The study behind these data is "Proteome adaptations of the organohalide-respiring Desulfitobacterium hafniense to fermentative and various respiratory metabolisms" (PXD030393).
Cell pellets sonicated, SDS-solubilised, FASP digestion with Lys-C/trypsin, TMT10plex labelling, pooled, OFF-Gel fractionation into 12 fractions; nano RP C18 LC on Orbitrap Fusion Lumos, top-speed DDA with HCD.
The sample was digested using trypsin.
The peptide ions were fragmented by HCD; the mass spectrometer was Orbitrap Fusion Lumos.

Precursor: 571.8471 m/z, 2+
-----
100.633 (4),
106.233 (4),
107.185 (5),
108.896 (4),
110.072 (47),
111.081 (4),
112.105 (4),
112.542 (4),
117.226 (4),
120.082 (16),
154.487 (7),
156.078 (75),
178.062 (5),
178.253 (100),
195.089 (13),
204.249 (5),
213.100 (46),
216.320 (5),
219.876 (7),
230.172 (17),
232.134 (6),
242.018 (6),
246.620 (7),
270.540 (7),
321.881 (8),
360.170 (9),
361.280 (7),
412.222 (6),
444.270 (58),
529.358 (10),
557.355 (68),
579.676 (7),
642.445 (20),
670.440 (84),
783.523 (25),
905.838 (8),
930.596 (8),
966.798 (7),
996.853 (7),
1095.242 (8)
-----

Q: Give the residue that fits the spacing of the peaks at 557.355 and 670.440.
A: gap=113.085; residue=leucine or isoleucine (L/I); residue mass=113.084

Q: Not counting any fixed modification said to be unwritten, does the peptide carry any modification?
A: Yes, specifically a TMT 6/10/11-plex tag on the N-terminus.

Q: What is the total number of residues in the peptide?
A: Residue count: 8.

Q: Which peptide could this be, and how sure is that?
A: (tmt)-VDLIIFGH (0.99)

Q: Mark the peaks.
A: [(156.078, "y1 +H"), (213.100, "y2 +G"), (360.170, "y3 +F"), (444.270, "b2 +(tmt)-VD"), (557.355, "b3 +L"), (670.440, "b4 +I"), (783.523, "b5 +I"), (930.596, "b6 +F"), (195.089, "y2-18"), (529.358, "a3"), (642.445, "a4"), (110.072, "imm(H)"), (120.082, "imm(F)"), (230.172, "cleaved tag")]

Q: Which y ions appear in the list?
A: y1, y2 and y3.

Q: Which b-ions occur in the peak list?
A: b2, b3, b4, b5 and b6.